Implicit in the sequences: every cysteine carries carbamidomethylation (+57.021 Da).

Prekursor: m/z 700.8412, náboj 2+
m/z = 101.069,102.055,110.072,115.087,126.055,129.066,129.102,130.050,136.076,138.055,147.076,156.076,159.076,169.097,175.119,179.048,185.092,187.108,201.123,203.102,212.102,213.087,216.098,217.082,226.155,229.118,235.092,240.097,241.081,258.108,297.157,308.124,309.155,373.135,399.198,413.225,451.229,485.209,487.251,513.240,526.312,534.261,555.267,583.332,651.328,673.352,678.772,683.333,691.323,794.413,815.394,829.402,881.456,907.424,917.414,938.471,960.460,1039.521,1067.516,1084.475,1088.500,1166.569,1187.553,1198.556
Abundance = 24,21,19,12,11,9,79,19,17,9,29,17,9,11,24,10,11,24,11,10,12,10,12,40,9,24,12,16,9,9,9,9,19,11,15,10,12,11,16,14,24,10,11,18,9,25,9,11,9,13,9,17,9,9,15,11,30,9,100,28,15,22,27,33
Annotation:
ion	m/z
y2	235.092
b3	413.225
b4	526.312
b5	583.332
b7	794.413
b8	881.456
b9	938.471
b10	1067.516
b10++	534.261
b11	1166.569
y2-H2O	217.082
a10	1039.521
Imm-Q	101.069
Imm-E	102.055
Best hit: RQQLGPNSGEVES
Confidence: 99%
Chemical formula: C56H93N19O23 | Calculated mass: 1399.6692 Da | Share of listed intensity explained: 29% | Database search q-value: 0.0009 | Neutral mass: 1399.668 Da

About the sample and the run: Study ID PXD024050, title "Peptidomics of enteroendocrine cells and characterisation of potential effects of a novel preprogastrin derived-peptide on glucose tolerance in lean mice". Organism: Mus musculus. Peptidomics of mouse enteroendocrine cells (FACS-purified NeuroD1/YFP-positive cells), gastrointestinal tissue and primary intestinal culture supernatants to identify novel gut-derived peptides. Designs include regional comparison along the gut, basal versus forskolin/IBMX/glucose-stimulated secretion, and lean versus high fat diet-fed mice. Selected candidate peptides were then tested in vivo for effects on glucose tolerance. FACS-sorted cells or tissue homogenised in 6 M guanidine HCl, 80% acetonitrile precipitation, HLB µElution SPE, reduction and alkylation; nano-flow LC-MS/MS on Q Exactive Plus, data-dependent acquisition, PEAKS identification. Enzyme field: none; sample not digested.